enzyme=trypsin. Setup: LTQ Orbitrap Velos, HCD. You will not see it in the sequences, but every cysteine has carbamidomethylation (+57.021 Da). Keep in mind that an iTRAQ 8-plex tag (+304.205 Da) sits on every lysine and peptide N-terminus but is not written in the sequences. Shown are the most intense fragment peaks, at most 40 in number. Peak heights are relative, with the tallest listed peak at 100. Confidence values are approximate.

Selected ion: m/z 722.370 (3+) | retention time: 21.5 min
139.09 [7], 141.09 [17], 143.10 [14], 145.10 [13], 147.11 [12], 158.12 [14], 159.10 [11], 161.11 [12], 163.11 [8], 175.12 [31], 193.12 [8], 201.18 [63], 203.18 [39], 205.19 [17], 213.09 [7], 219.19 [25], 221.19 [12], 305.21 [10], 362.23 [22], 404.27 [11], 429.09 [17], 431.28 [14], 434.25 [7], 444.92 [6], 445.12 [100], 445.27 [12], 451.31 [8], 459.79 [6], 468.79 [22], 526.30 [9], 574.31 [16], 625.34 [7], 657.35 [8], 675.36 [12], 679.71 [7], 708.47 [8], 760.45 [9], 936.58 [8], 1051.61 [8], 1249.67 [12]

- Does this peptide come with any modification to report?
  Yes, namely oxidation on M2 and oxidation on M6.

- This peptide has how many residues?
  It has 13 residues.

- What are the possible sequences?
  {"GM[Oxidation]ETIM[Oxidation]DDEVTKR": "secure"}

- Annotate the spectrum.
  y1 = 175.12, intact tag = 305.21, b1 = 362.23, y4(2+) = 404.27, b2-64 = 445.27, y5-18(2+) = 459.79, y5(2+) = 468.79, y6(2+) = 526.30, b3-64 = 574.31, y8-64(2+) = 625.34, y8(2+) = 657.35, b4-64 = 675.36, y3 = 708.47, y5 = 936.58, y6 = 1051.61, y8-64 = 1249.67

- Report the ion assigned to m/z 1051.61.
  The identity of the m/z 1051.61 peak is y6: the last 6 residues (DEVTKR), charge 1+.

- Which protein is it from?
  1-acylglycerol-3-phosphate O-acyltransferase 6 (Lysophosphatidic acid acyltransferase, zeta) (Gpat4, Q0ZFS7, Rattus norvegicus), residues 122 to 134; number of other genes with the same peptide: 1.

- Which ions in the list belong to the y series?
  y1, y3, y4, y5, y6 and y8.